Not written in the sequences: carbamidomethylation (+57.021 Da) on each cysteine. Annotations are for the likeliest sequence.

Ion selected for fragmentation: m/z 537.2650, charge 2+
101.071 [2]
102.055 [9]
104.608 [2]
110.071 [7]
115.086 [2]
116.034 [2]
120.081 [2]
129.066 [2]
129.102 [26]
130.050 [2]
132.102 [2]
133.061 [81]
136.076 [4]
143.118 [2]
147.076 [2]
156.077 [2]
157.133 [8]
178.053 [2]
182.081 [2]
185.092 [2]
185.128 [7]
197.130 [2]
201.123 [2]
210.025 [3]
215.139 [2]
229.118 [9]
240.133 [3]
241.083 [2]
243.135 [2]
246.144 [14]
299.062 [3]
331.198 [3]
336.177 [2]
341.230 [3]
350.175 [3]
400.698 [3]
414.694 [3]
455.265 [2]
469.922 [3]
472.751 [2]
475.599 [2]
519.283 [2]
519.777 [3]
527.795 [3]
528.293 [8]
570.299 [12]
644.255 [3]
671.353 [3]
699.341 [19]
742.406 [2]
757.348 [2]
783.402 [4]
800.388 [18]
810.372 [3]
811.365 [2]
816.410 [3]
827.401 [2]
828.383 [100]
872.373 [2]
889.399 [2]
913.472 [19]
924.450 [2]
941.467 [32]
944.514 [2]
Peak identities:
102.055	imm(E)
116.034	y1-NH3+
133.061	y1+
157.133	a2+
185.128	b2+
215.139	internal EL-CO
229.118	y2-NH3+
243.135	internal EL
246.144	y2+
341.230	b3+
350.175	b6++
414.694	b7++
570.299	b5+
699.341	b6+
800.388	a7+
810.372	b7-H2O+
811.365	b7-NH3+
828.383	b7+
872.373	y7-NH3+
889.399	y7+
913.472	a8+
941.467	b8+
Potential peptides:
1) AIRNDEELN: confident, 99%
Formula: C43H72N14O18 | Theoretical neutral mass: 1072.5149 Da | Error: +0.5 ppm | Cleavages seen: 6 of 8 | Cleavage: one end was not made by the enzyme

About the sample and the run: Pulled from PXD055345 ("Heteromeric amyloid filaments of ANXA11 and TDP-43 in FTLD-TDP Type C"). This one is from Homo sapiens. Sample details: material: prefrontal cortex, sarkosyl-insoluble filament extract; clinical group: FTLD-TDP type C; extract: sarkosyl-insoluble, chymotrypsin digest; fraction: 1. Digestion was done with chymotrypsin. The spectra come from Q Exactive Plus, and fragmentation was by HCD.